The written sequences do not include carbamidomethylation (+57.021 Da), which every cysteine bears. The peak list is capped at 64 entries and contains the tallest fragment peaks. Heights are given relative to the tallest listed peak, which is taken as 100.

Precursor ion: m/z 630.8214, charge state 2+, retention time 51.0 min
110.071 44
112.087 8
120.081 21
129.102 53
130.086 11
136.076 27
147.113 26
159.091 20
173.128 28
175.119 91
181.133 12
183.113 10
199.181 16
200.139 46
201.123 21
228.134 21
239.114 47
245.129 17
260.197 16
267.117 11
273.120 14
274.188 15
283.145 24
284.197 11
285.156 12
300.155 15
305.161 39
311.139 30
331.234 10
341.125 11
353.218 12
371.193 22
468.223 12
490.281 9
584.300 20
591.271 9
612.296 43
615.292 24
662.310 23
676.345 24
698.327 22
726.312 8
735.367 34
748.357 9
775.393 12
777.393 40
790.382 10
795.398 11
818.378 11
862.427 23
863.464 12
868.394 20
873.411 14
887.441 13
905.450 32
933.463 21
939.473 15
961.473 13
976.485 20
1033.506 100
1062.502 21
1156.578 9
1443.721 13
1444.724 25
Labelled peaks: y1 175.12, y4 490.28, y6 676.35, y7 777.39, y8 905.45, y9 976.49, y10 1033.51, b2 228.13, b3 285.16, y8-H2O 887.44, a2 200.14, R-NH3 immonium 112.09
Top hit: NLGAQTGEMALR
Estimated confidence: high
Mods: none; Chemical formula: C51H89N17O18S; Precursor mass error: -0.8 ppm; Backbone bonds with an ion: 7 of 11; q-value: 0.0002; Stretches of unproven order: N1-L2, G7-E8, M9-L11

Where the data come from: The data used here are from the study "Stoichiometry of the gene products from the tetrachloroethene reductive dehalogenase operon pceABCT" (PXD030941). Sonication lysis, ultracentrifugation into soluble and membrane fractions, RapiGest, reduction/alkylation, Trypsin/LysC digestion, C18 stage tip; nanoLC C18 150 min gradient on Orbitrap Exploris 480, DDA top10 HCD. The protease here was trypsin. Instrument of acquisition: Orbitrap Exploris 480.